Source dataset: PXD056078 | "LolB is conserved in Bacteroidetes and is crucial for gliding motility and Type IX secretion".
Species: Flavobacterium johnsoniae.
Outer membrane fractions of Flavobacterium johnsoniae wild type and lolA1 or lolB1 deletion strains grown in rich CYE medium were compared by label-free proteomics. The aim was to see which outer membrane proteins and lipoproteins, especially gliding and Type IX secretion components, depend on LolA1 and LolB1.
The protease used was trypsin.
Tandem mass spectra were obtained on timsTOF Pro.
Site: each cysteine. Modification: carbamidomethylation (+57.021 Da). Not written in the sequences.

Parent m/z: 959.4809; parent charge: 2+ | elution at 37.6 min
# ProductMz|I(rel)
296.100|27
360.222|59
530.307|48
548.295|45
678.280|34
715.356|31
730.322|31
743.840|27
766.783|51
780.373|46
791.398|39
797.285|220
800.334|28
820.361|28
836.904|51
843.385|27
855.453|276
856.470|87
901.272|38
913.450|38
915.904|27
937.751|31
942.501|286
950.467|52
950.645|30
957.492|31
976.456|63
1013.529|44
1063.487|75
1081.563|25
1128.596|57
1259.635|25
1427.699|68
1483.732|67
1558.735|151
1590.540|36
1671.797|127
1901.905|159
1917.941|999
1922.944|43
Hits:
1) FVIMGDQNASPVEGNAIR (confidence 90%)
Formula: C82H132N24O27S; Explained intensity: 63%; Cleavages seen: 8 of 17; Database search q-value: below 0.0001; Protein: Endonuclease/Exonuclease/phosphatase family protein (SAMN05444388_104172, A0A1M5MGS0); Position in protein: 284-301
Peak assignments: 1917.941 precursor; 942.501 y(9); 855.453 y(8); 1558.735 y(15); 1671.797 y(16); 1063.487 b(10); 1427.699 y(14); 976.456 b(9); 360.222 b(3); 950.467 precursor-H2O++; 530.307 y(5); 548.295 b(5); 1013.529 y(10)